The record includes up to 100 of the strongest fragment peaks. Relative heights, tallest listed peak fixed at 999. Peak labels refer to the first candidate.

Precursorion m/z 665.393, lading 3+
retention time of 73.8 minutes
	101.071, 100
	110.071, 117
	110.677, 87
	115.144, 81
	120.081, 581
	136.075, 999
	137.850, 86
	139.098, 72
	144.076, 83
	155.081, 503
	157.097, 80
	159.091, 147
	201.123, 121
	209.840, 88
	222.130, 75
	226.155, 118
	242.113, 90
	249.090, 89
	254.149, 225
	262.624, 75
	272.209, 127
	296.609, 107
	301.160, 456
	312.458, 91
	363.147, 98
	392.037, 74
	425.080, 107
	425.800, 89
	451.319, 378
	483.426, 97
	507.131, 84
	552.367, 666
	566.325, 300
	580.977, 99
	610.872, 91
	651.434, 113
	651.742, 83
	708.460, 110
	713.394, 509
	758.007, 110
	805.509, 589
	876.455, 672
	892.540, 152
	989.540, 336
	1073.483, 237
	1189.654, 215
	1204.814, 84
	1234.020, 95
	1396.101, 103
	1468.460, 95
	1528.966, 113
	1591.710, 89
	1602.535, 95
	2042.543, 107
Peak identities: y1 +K[TMTpro] at 451.32; y2 +T at 552.37; y3 +V at 651.43; y4 +G at 708.46; y5 +P at 805.51; y6 +S at 892.54; b2 +[TMTpro]-NF at 566.33; b3 +F at 713.39; b4 +Y at 876.46; b5 +I at 989.54; b7 +IS at 1189.65; internal PG at 155.08; internal GV at 157.10; internal IS at 201.12; internal SPG at 242.11; internal PGV at 254.15; imm F at 120.08; imm Y at 136.08
Call: [TMTpro]-NFFYIISPGVTK[TMTpro] (confidence 99%)
Modified residues: a TMTpro tag on the N-terminus and a TMTpro tag on K12 | Elemental formula: C84[13C]14H150N16[15N]4O23 | Calculated monoisotopic mass: 1993.1534 Da | Matched intensity: 63% | Bonds covered: 10 of 11 | Species: Homo sapiens | Observed mass: 1993.157 Da | Stretches of unproven order: N1-F2

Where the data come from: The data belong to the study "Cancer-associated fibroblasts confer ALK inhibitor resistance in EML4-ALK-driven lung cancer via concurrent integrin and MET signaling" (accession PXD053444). The sample under study is from Homo sapiens. Enzyme used for proteolysis: trypsin. Measured on Q Exactive (HCD).